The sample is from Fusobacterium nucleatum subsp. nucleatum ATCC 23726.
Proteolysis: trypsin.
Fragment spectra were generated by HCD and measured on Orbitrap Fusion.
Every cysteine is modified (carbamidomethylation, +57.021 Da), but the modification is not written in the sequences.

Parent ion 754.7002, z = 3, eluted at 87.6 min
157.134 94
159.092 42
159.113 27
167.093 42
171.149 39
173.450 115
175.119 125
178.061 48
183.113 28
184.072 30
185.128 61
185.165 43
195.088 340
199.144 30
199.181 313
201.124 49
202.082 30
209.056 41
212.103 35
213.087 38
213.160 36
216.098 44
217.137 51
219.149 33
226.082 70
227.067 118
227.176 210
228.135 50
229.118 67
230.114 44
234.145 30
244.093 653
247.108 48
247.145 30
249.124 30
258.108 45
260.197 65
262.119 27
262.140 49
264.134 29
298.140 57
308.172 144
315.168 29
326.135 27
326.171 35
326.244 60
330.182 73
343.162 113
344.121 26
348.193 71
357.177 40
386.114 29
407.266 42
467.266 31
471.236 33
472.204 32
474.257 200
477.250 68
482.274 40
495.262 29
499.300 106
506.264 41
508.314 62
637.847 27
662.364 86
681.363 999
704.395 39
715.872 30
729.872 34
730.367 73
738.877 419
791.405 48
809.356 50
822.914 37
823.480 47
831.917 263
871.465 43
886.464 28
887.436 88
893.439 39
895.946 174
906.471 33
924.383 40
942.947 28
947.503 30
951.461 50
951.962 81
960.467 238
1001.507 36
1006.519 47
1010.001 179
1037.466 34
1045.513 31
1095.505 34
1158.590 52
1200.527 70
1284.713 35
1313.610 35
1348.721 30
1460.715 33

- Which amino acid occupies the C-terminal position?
  R = arginine.

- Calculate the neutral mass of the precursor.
  By the relation M = (m/z − 1.00728) × 3, M is 2261.079 Da.

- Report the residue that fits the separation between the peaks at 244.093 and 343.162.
  The observed gap, 99.069, agrees with the residue mass of valine (V), 99.068.

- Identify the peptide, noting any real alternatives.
  #1 DQVEQWN[+0.9840]SVLDREYPNLR - 99%

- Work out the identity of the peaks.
  immonium W at 159.092; y1 at 175.119; int(VL-CO) at 185.165; int(VE-CO) at 201.124; int(PN) at 212.103; int(VL) at 213.160; a2 at 216.098; b2-H2O at 226.082; b2-NH3 at 227.067; int(QV) at 228.135; int(VE) at 229.118; int(EQ-CO) at 230.114; b2 at 244.093; int(EQ) at 258.108; a3 at 315.168; b3-NH3 at 326.135; b3 at 343.162; int(QVE) at 357.177; b4 at 472.204; y7 2+ at 474.257; y4-NH3 at 482.274; y4 at 499.300; y10 2+ at 637.847; y5 at 662.364; y11 2+ at 681.363; y12-H2O 2+ at 729.872; y12-NH3 2+ at 730.367; y12 2+ at 738.877; y6 at 791.405; y13-H2O 2+ at 822.914; y13 2+ at 831.917; y14-NH3 2+ at 887.436; y14 2+ at 895.946; y7 at 947.503; y15-H2O 2+ at 951.461; y15-NH3 2+ at 951.962; y15 2+ at 960.467; y16 2+ at 1010.001; y8-NH3 at 1045.513; y9-NH3 at 1158.590

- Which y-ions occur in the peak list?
  y1, y4, y5, y6, y7, y10, y11, y12, y13, y14, y15 and y16.

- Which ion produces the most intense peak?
  That's y11 2+ at m/z 681.363, in other words the last 11 residues (SVLDREYPNLR), charge 2+.

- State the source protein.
  Peptidyl-prolyl cis-trans isomerase (HMPREF0397_1674, D5REN9), residues 197 to 214.